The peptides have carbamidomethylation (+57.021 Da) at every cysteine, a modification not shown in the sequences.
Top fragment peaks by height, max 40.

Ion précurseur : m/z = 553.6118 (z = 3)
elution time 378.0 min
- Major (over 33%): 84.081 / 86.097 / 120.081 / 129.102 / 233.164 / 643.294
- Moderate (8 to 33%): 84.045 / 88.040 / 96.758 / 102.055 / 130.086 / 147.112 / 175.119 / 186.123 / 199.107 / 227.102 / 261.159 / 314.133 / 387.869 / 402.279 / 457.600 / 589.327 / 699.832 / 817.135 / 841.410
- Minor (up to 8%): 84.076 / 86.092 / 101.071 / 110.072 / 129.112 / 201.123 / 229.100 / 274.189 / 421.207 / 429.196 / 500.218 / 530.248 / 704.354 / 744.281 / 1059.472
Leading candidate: LFLPESMHDSVVER
Confidence in the match: very strong, 99%
Modifications: none
Elemental formula: C73H115N19O23S
Theoretical neutral mass: 1657.8134 Da
Share of listed intensity explained: 61%
Bond coverage: 7 of 13
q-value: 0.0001
Protein: aldehyde dehydrogenase (NAD(+)) (TRIADDRAFT_35608, B3RRD4)
Position in protein: 305-318
Annotation:
175.119	y1+ +R
589.327	y5+
704.354	y6+ +D
841.410	y7+ +H
421.207	y7++
1059.472	y9+ +SM
530.248	y9++
643.294	y11++ +PE
429.196	y11+++
699.832	y12++ +L
261.159	b2+ +LF
233.164	a2+
199.107	int(PE-CO)
227.102	int(PE)
314.133	int(PES)
84.045	E-H2O immonium
86.097	L/I immonium
88.040	D immonium
102.055	E immonium
110.072	H immonium
120.081	F immonium
129.112	R immonium

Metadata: Source organism: Trichoplax sp. H2. Sample conditions: material: whole animals. The protein sample was treated with trypsin for digestion. Fragmentation was carried out by HCD, with Q Exactive as the instrument.